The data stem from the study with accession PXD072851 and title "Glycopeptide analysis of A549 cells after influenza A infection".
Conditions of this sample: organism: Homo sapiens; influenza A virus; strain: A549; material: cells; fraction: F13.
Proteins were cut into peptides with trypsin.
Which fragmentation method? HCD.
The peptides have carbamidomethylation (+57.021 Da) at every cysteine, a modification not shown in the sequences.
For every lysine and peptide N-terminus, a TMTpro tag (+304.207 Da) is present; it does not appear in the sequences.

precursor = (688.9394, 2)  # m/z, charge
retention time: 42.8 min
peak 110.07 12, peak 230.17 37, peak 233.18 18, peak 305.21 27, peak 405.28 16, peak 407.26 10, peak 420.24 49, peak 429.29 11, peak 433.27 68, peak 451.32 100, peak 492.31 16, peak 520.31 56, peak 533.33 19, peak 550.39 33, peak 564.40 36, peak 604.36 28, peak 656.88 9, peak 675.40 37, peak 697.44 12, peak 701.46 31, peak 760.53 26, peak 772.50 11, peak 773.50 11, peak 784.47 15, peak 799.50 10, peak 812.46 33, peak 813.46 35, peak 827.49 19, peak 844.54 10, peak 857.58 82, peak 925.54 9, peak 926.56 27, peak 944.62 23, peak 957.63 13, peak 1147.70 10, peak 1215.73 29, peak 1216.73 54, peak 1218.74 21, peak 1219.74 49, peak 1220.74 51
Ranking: {"QSPPIVK": "95%"}
Modified residues: only the fixed ones
Theoretical neutral mass: 1375.8684 Da
Share of listed intensity explained: 45%
Bonds covered: 5 of 6
Residues the ladder does not order: P4-I5
What each peak is: y1 +K at 451.32 | y2 +V at 550.39 | y4 +PI at 760.53 | y5 +P at 857.58 | y5^2 at 429.29 | y6 +S at 944.62 | b1 +Q at 433.27 | b2 +S at 520.31 | b5 +PPI at 827.49 | b6 +V at 926.56 | a1 at 405.28 | a2 at 492.31 | a5 at 799.50 | int. PPIV at 407.26 | intact tag at 305.21
Probable co-eluting peptide: DIAAHIK, 2+, precursor 688.43. Ions: b2 at 533.33 | y2 at 564.40 | b3 at 604.36 | b4 at 675.40 | y3 at 701.46 | y4 at 772.50 | b5 at 812.46 | b6 at 925.54